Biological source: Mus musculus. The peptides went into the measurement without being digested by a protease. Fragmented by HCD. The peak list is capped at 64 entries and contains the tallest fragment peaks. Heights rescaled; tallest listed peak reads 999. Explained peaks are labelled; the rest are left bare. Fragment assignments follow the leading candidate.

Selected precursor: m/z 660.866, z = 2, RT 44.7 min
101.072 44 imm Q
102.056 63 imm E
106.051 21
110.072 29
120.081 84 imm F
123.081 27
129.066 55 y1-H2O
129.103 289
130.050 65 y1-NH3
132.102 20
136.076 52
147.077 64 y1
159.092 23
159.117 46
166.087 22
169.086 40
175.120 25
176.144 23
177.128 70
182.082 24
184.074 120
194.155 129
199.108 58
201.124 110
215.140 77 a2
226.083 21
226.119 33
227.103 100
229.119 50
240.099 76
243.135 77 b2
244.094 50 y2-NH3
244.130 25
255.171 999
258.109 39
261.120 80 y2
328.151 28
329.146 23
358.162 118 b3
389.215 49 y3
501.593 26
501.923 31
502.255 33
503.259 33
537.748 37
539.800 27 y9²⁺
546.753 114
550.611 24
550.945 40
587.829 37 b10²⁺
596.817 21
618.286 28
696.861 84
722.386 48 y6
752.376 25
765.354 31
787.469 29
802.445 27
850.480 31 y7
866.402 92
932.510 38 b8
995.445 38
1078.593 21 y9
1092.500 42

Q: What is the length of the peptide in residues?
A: Residue count: 11.

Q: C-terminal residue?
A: It is glutamine (Q).

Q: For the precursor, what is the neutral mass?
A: The value is 1319.717 Da, the product of (m/z − 1.00728) and 2.

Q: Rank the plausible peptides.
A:
  LEDLKSFVKNQ | high